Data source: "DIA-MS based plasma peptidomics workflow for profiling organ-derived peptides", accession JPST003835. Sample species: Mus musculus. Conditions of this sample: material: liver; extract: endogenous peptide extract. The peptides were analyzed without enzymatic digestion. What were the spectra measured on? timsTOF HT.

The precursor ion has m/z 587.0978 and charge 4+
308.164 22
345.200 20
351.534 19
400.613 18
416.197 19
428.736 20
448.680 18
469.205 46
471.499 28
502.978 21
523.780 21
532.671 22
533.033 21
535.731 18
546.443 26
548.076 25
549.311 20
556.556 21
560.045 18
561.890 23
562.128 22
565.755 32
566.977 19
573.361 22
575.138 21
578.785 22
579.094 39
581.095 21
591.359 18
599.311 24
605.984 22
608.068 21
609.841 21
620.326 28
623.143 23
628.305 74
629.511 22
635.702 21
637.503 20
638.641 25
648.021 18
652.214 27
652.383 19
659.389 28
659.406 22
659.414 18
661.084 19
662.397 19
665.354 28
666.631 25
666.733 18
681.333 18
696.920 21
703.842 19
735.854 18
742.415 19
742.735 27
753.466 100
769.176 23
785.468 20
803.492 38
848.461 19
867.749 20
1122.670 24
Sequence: AAKDGANIVIAAKTTQKHPKLLG, probability 0.60
Assigned peaks: 573.361 y16+++; 628.305 b7; 696.920 y13++; 753.466 y14++; 1122.670 y10